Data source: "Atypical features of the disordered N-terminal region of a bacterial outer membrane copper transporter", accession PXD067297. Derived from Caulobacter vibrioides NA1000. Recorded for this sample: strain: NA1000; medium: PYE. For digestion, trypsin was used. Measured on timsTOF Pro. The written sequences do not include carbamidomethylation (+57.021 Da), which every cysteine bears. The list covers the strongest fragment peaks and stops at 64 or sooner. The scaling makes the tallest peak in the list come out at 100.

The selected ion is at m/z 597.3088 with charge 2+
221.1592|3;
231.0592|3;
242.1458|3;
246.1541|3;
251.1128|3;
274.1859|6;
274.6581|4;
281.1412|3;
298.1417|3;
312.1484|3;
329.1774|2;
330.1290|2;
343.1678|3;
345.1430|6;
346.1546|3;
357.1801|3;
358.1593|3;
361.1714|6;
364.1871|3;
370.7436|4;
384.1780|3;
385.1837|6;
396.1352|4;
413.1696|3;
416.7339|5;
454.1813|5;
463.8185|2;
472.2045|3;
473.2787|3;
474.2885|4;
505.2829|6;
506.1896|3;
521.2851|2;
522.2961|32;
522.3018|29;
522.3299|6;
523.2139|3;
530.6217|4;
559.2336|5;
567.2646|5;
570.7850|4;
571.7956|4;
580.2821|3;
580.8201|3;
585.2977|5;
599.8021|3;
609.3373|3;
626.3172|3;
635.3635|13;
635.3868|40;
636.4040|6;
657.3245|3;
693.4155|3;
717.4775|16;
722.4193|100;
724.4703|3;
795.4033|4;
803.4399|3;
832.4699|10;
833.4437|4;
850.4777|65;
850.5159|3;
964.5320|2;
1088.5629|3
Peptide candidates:
1) DDLQSIYLAR (prob. 99%)
Chemical formula: C52H84N14O18
Calculated mass: 1192.6088 Da
Matched intensity: 54%
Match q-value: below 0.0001
From protein: TonB-dependent receptor SucA (CCNA_01194, A0A0H3C7C3)
Residues whose order the peaks leave open: Y7-L8, A9-R10
Peak labels:
mz,ion
722.4193,y6
850.4777,y7
635.3868,y5
522.3018,y4
832.4699,y7-18
416.7339,y7-18^2
559.2336,b5
833.4437,y7-17
246.1541,y2
231.0592,b2
364.1871,int SIY
472.2045,b4
473.2787,y8-18^2